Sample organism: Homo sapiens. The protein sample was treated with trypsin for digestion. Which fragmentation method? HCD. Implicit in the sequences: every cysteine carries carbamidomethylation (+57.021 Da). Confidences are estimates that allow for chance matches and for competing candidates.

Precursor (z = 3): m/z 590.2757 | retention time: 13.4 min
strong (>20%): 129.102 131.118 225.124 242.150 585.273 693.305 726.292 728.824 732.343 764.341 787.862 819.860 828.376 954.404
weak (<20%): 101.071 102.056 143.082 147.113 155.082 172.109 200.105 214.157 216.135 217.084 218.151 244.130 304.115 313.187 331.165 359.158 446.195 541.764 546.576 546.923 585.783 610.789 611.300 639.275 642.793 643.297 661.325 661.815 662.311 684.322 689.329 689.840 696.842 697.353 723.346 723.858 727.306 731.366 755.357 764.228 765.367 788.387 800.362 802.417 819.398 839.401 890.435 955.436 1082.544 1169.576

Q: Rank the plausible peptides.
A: IQAATDSKDISNCM[+15.9949]AK - firm, 99%

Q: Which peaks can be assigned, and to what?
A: y14++ at 764.341, b2 at 242.150, y14-CH4SO++ at 732.343, y15-NH3++ at 819.860, y6 at 726.292, y13++ at 728.824, y12++ at 693.305, y1-H2O at 129.102, y8 at 954.404, b2-NH3 at 225.124, y10++ at 585.273, y15++ at 828.376, b3 at 313.187, y1 at 147.113, internal AA at 143.082, internal SK at 216.135, internal QA-CO at 172.109, internal KD at 244.130, a2 at 214.157, internal QA at 200.105, y2 at 218.151, imm. Q at 101.071, internal TD at 217.084, internal AATD at 359.158, internal TDS at 304.115